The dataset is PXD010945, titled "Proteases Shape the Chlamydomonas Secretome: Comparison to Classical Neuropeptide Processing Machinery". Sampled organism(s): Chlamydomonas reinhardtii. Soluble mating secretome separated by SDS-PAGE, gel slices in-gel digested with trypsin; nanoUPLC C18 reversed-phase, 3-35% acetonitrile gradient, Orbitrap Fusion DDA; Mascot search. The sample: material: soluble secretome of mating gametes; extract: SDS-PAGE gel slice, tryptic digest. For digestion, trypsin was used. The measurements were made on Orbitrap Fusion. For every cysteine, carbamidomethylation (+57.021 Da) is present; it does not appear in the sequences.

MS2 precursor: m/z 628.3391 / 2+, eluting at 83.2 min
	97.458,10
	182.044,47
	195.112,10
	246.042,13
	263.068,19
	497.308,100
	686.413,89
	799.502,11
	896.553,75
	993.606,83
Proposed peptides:
#1 DM[Oxidation]PPLPLTVTR - 90%
Modified residues: oxidation on M2; Elemental formula: C55H94N14O17S; Monoisotopic mass: 1254.6642 Da; Explained intensity: 85%; Bond coverage: 4 of 10; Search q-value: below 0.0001; Protein's organism: Chlamydomonas reinhardtii; Precursor neutral mass: 1254.664 Da
Peak identities:
y6: 686.413
y7: 799.502
y8: 896.553
y9: 993.606
y9^2: 497.308
b2: 263.068
internal PP: 195.112